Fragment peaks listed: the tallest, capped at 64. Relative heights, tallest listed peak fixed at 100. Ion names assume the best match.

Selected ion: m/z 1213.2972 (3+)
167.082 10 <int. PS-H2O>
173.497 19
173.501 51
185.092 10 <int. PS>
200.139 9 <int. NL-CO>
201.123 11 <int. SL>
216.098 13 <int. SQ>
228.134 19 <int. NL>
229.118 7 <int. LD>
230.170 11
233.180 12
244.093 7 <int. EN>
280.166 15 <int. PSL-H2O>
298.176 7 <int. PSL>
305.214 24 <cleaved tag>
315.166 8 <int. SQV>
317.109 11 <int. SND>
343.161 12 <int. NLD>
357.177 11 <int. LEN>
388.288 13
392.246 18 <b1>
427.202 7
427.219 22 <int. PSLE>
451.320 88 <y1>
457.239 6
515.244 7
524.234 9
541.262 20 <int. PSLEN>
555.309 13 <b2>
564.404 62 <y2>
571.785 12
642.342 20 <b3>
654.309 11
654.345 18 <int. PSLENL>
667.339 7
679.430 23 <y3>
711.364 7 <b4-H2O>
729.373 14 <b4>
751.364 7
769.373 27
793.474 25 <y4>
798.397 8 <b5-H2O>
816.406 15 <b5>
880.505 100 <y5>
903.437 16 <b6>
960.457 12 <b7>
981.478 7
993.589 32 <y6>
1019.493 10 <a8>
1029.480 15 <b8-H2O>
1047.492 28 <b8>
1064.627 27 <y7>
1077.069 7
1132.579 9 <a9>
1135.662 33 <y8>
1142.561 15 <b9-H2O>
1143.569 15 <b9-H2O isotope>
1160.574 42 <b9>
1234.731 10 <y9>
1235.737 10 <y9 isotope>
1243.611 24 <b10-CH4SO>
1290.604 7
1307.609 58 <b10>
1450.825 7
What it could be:
1. (tmtpro)-SYSSSSGSLM(ox)PSLENLDLSQVAAISNDLK(tmtpro)	confident
Molecular formula: C143[13C]14H259N35[15N]4O56S | Monoisotopic mass: 3636.8690 Da | Precursor mass error: +0.2 ppm | Intensity explained: 81% | Bond coverage: 19 of 28 | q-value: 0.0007 | Protein's organism: Rattus norvegicus | Order not fixed by the main ion series: P11-Q20

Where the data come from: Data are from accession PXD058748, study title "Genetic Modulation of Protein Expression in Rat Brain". The sample under study is from Rattus norvegicus. Experimental condition: material: whole brain. Enzyme used for proteolysis: trypsin. Instrument: Orbitrap Fusion (fragmentation by HCD).